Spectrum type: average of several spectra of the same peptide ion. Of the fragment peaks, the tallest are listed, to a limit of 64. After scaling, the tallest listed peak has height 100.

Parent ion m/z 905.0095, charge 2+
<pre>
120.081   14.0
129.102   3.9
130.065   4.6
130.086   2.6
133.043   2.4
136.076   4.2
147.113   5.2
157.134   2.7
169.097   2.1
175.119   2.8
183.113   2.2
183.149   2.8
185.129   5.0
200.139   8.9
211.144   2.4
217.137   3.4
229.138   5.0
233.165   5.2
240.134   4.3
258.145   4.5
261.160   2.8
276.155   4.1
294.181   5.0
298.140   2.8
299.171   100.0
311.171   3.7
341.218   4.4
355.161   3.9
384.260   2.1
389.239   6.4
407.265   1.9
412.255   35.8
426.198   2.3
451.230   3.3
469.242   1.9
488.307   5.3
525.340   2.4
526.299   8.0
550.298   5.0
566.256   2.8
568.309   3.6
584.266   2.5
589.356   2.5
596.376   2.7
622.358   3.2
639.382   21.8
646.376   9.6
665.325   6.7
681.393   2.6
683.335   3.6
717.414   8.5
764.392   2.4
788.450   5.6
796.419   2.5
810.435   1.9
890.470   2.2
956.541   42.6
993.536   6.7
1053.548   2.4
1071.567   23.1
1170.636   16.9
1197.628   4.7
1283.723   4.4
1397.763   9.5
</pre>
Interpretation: [Carbamyl]-ALAINLVDPAAAGTVIEK [near certain]
Calculated monoisotopic mass: 1808.0044 Da
Cleavages seen: 14 of 17
Order taken from the database: A1-A3, P9-A10
Labelled peaks:
| m/z | ion |
|---|---|
| 129.102 | y_1-H2O |
| 130.086 | y_1-NH3 |
| 147.113 | y_1 |
| 157.134 | int(LA-CO) |
| 169.097 | int(PA) |
| 185.129 | int(LA) |
| 200.139 | a_2 |
| 240.134 | int(PAA) |
| 258.145 | y_2-H2O |
| 276.155 | y_2 |
| 299.171 | b_3 |
| 311.171 | int(PAAA) |
| 341.218 | int(INL) |
| 355.161 | int(DPAA) |
| 384.260 | a_4 |
| 389.239 | y_3 |
| 412.255 | b_4 |
| 469.242 | int(PAAAGT) |
| 488.307 | y_4 |
| 526.299 | b_5 |
| 589.356 | y_5 |
| 622.358 | b_6-NH3 |
| 639.382 | b_6 |
| 646.376 | y_6 |
| 717.414 | y_7 |
| 788.450 | y_8 |
| 956.541 | y_10 |
| 1053.548 | y_11-H2O |
| 1071.567 | y_11 |
| 1170.636 | y_12 |
| 1283.723 | y_13 |
| 1397.763 | y_14 |

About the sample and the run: Organism(s): Escherichia coli. Peptides were fragmented with HCD.